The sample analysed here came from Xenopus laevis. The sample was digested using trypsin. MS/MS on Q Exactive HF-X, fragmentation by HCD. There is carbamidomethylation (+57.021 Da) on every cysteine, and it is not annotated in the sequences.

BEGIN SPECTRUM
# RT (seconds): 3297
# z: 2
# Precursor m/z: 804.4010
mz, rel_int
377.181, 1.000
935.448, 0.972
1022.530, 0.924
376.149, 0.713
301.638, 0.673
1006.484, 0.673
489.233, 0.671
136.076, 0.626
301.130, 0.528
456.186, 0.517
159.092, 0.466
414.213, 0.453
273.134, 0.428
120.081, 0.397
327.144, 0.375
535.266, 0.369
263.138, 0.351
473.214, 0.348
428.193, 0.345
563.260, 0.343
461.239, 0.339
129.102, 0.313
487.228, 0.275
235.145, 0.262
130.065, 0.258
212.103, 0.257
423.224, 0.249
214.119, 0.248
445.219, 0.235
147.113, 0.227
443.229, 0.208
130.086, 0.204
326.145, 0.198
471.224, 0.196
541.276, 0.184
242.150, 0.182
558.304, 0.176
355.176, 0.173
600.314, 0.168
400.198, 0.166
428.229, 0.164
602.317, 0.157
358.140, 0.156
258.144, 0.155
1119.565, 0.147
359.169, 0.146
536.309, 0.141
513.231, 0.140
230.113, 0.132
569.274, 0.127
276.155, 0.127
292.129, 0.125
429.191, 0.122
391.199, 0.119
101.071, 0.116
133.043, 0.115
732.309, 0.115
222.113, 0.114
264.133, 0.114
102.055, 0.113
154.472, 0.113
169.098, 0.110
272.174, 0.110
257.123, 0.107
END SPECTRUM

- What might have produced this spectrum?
  1. [-17.0265]-QYTLLAPTNEAFEK, very strong

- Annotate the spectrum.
  147.11 -> y1 | 276.16 -> y2 | 423.22 -> y3 | 935.45 -> y8 | 1006.48 -> y9 | 1119.57 -> y10 | 376.15 -> b3 | 489.23 -> b4 | 602.32 -> b5 | 129.10 -> y1-H2O | 130.09 -> y1-NH3 | 258.14 -> y2-H2O | 358.14 -> b3-H2O | 471.22 -> b4-H2O | 461.24 -> a4 | 513.23 -> internal PTNEA | 101.07 -> immonium Q | 102.06 -> immonium E | 120.08 -> immonium F | 136.08 -> immonium Y

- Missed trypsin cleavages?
  Missed cleavages: none.